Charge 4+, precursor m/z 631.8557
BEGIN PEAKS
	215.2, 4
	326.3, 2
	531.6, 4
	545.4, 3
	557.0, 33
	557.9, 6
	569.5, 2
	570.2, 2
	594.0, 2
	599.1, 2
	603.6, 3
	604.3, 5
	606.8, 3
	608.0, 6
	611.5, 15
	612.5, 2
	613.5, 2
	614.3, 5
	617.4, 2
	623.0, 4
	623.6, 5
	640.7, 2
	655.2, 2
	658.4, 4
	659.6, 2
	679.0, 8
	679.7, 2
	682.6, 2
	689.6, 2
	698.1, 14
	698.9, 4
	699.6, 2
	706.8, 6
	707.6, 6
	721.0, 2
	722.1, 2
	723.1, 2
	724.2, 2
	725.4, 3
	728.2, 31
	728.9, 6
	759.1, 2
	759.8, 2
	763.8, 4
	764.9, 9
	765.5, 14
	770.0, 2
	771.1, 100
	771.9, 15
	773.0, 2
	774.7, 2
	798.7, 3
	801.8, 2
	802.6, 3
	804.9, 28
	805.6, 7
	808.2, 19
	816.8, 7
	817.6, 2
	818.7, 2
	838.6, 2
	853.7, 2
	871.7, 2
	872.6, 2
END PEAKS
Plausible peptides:
#1 LTEFNTLLHVEDIKNVIADVIK, probability 99%
Mods: none | Bond coverage: 6 of 21 | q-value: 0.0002 | Precursor neutral mass: 2523.394 Da | Order not shown by the fragments: E3-E11, I13-V16, A18-K22
Assigned peaks: b2 (215.2), y5 (545.4), y10²⁺ (557.0), y11²⁺ (614.3), y6 (658.4), b12-H2O²⁺ (698.1), b12²⁺ (706.8), y19³⁺ or y13²⁺ (728.2), y20-H2O³⁺ (764.9), y20³⁺ (771.1), y21³⁺ (804.9)

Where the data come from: The sample was sourced from Magallana gigas. Conditions of this sample: material: gill mitochondria; extract: phosphoprotein-enriched mitochondrial proteins. For digestion, trypsin was used. Fragment tolerance: 0.5 m/z.